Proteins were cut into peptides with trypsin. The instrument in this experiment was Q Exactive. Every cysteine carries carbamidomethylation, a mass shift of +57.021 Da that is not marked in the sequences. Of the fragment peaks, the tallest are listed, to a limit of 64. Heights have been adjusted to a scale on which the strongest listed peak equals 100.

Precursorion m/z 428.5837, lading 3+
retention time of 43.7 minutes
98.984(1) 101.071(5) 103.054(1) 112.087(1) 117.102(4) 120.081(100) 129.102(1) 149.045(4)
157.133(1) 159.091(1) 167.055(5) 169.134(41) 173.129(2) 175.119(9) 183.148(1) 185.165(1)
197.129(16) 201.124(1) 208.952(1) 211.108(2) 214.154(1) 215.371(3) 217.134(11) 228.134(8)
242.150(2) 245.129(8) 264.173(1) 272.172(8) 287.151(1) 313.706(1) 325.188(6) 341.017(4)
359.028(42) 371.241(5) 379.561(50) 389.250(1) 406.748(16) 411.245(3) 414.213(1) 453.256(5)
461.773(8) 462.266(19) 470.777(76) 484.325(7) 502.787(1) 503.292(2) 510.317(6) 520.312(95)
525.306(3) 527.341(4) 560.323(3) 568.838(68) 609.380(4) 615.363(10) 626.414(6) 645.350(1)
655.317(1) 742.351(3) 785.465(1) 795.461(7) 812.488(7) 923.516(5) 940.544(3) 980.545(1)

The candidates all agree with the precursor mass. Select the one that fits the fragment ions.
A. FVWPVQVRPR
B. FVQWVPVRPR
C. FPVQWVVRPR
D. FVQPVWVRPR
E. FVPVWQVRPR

Answer C: FPVQWVVRPR.

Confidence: high
Matched peaks: y1 at 175.12 | y2 at 272.17 | y4 at 527.34 | y4^2 at 264.17 | y5 at 626.41 | y5^2 at 313.71 | y6 at 812.49 | y6^2 at 406.75 | y7 at 940.54 | y7^2 at 470.78 | y8^2 at 520.31 | y9^2 at 568.84 | y9^3 at 379.56 | b2 at 245.13 | y3-17 at 411.25 | y4-17 at 510.32 | y5-17 at 609.38 | y6-17 at 795.46 | y7-17 at 923.52 | y7-17^2 at 462.27 | y9-17^2 at 560.32 | a2 at 217.13 | internal PV-28 at 169.13 | internal PV at 197.13 | internal VQ at 228.13 | internal PVQ at 325.19 | internal VQW at 414.21 | imm. Q at 101.07 | imm. R-17 at 112.09 | imm. F at 120.08 | imm. W at 159.09